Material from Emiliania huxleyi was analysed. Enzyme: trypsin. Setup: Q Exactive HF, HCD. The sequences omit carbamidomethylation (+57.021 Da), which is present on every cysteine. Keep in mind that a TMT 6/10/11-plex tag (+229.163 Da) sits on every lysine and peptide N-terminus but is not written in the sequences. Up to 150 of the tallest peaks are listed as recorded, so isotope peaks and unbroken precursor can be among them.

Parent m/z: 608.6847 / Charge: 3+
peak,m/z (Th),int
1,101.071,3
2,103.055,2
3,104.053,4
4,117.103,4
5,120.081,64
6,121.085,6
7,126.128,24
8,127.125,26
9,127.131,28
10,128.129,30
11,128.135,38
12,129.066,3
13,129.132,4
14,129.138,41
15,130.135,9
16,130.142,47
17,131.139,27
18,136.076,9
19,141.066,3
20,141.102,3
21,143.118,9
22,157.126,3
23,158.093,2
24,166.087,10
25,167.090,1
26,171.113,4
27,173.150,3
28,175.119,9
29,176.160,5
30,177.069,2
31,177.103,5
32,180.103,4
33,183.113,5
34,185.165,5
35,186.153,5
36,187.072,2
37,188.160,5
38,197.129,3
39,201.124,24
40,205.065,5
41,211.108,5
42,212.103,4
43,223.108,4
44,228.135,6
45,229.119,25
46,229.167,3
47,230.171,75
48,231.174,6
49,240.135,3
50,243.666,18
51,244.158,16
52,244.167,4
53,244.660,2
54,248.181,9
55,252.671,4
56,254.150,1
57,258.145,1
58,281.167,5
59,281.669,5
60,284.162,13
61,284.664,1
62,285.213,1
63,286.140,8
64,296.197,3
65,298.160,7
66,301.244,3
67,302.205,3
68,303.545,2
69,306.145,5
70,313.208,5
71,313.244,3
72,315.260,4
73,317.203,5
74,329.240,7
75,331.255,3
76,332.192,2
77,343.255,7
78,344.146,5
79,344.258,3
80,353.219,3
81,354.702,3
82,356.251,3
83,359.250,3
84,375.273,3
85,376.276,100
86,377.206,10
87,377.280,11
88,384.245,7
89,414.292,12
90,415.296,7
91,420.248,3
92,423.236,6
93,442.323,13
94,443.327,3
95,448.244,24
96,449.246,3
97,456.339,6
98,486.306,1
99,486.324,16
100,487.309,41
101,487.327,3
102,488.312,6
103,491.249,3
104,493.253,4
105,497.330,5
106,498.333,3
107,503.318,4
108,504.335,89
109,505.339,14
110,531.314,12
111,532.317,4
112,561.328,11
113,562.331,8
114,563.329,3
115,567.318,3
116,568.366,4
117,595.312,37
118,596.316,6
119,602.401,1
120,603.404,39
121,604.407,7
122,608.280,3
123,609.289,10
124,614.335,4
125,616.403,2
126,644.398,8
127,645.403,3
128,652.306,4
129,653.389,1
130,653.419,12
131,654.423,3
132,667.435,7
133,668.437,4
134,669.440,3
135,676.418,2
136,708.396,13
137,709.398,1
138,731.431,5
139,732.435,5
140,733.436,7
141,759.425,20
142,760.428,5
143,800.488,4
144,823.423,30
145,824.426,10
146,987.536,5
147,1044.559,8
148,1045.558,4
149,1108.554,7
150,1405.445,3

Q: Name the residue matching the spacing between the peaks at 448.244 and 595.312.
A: The distance between the peaks is 147.068, which fits the residue mass of phenylalanine (F), 147.068.

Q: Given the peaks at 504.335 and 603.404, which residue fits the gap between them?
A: The gap comes to 99.069. The residue that fits is valine (V), residue mass 99.068.

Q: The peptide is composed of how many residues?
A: 12 residues long.

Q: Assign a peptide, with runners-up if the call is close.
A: M(+15.99)AFLDLDGLVQK
How sure: 99%

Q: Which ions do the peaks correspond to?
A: 101.071: imm Q, 104.053: imm M, 120.081: imm F, 121.085: imm F 13C, 126.128: reporter ion, 127.125: reporter ion, 127.131: reporter ion, 128.129: reporter ion, 128.135: reporter ion, 129.132: reporter ion, 129.138: reporter ion, 130.135: reporter ion, 130.142: reporter ion, 131.139: reporter ion, 143.118: internal-GL-CO, 171.113: internal-GL, 201.124: internal-LD-CO, 228.135: internal-VQ, 229.119: internal-LD, 230.171: tag ion, 231.174: tag ion 13C, 244.158: y2-NH3²⁺, 244.660: y2-NH3²⁺ 13C, 252.671: y2²⁺, 286.140: internal-LDG, 302.205: y3²⁺, 344.146: internal-DLD, 359.250: y1-NH3, 376.276: y1, 377.206: b1, 377.280: y1 13C, 384.245: b2-CH4SO, 420.248: a2, 448.244: b2, 449.246: b2 13C, 486.324: y2-H2O, 487.309: y2-NH3, 487.327: y2-H2O 13C, 488.312: y2-NH3 13C, 504.335: y2, 505.339: y2 13C, 531.314: b3-CH4SO, 532.317: b3-CH4SO 13C, 567.318: a3, 595.312: b3, 596.316: b3 13C, 603.404: y3, 604.407: y3 13C, 644.398: b4-CH4SO, 645.403: b4-CH4SO 13C, 708.396: b4, 709.398: b4 13C, 759.425: b5-CH4SO, 760.428: b5-CH4SO 13C, 823.423: b5, 824.426: b5 13C, 987.536: b7-CH4SO, 1044.559: b8-CH4SO, 1045.558: b8-CH4SO 13C, 1108.554: b8

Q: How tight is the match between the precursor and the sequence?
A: Since the calculated m/z is 608.6829, the error works out to +3.0 ppm.

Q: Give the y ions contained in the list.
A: y1, y2 and y3.

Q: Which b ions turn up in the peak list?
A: b1, b2, b3, b4, b5 and b8.

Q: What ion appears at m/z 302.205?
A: m/z 302.205 is assigned as y3²⁺, that is, the last 3 residues (VQK), charge 2+.